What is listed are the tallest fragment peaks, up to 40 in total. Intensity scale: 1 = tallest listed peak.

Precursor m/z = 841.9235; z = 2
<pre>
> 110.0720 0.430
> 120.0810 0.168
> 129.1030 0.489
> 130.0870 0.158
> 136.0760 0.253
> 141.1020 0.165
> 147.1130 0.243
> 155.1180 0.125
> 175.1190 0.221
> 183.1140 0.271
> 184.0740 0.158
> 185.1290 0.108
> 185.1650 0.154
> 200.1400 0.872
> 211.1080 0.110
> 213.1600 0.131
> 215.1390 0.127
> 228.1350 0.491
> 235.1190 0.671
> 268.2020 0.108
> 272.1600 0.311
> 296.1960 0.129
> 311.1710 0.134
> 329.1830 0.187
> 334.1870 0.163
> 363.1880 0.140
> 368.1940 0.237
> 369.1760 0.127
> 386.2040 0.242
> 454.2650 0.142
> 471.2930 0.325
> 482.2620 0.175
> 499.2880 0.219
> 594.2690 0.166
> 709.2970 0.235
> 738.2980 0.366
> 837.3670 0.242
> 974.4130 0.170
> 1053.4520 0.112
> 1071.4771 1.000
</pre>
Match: NLTGLIPHVMEDSEK [0.99]
Modified residues: none | Formula: C72H119N19O25S | Calculated monoisotopic mass: 1681.8345 Da | Precursor mass error: -1.2 ppm | Matched intensity: 77% | Cleavages seen: 9 of 14 | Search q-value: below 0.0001 | Protein match: NADP-dependent malic enzyme (NCU03651, V5IL35) | Protein positions: 287-301 | Order not shown by the fragments: N1-L2, P7-H8, M10-D12, S13-E14
Interpreted peaks:
<pre>
> 110.0720 0.430 = immonium H
> 120.0810 0.168 = n/a
> 129.1030 0.489 = y1-H2O
> 130.0870 0.158 = y1-NH3
> 136.0760 0.253 = n/a
> 141.1020 0.165 = n/a
> 147.1130 0.243 = y1
> 155.1180 0.125 = n/a
> 175.1190 0.221 = n/a
> 183.1140 0.271 = n/a
> 184.0740 0.158 = n/a
> 185.1290 0.108 = n/a
> 185.1650 0.154 = n/a
> 200.1400 0.872 = a2
> 211.1080 0.110 = b2-NH3
> 213.1600 0.131 = n/a
> 215.1390 0.127 = int(LT)
> 228.1350 0.491 = b2
> 235.1190 0.671 = int(PH)
> 268.2020 0.108 = n/a
> 272.1600 0.311 = int(LTG)
> 296.1960 0.129 = n/a
> 311.1710 0.134 = b3-H2O
> 329.1830 0.187 = b3
> 334.1870 0.163 = int(PHV)
> 363.1880 0.140 = y3
> 368.1940 0.237 = b4-H2O
> 369.1760 0.127 = b4-NH3
> 386.2040 0.242 = b4
> 454.2650 0.142 = n/a
> 471.2930 0.325 = a5
> 482.2620 0.175 = b5-NH3
> 499.2880 0.219 = b5
> 594.2690 0.166 = int(PHVME)
> 709.2970 0.235 = int(PHVMED)
> 738.2980 0.366 = y6
> 837.3670 0.242 = y7
> 974.4130 0.170 = n/a
> 1053.4520 0.112 = n/a
> 1071.4771 1.000 = y9
</pre>

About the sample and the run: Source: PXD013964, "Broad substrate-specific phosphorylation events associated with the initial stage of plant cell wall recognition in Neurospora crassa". Species sampled: Neurospora crassa. The enzyme used for digestion was trypsin. Which instrument? Q Exactive.